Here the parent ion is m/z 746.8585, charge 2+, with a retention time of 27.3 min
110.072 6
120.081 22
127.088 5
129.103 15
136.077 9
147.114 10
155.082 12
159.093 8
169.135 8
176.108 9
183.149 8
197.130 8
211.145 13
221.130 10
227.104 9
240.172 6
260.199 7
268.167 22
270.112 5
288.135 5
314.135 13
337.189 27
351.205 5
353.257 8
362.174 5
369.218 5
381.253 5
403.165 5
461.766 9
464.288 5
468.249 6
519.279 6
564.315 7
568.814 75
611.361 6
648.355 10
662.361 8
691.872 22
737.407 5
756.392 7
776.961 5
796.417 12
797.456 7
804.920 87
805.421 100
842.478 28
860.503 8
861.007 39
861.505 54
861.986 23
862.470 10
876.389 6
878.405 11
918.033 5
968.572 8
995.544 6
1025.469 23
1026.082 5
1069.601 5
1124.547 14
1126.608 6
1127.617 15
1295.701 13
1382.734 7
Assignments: 878.405 y7, 1025.469 y8, 1124.547 y9, 270.112 b3, 468.249 b5, 120.081 Imm-F
Proposed peptide: GDPVVFSQDEFPR - 0.90
Chemical formula: C67H97N17O22
Calculated monoisotopic mass: 1491.6994 Da
Share of listed intensity explained: 9%
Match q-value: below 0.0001
Source protein: Acetyl-CoA acetyltransferase (DEACI_1120, A0A8S0XVR6)
Residues: 209-221
Organism: Acididesulfobacillus acetoxydans
Neutral mass: 1491.702 Da

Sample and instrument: The sample was taken from Acididesulfobacillus acetoxydans. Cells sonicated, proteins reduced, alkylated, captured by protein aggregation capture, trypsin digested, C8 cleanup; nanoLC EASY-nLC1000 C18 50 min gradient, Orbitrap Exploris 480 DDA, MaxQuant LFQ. Conditions of this sample: strain: DSM 29876; material: cells; medium: anoxic basal medium with glycerol and yeast extract; time: mid-exponential phase; treatment: nitrate as electron acceptor (20 mM nitrate). The peptides result from digestion with trypsin. Measured on Orbitrap Exploris 480 (HCD).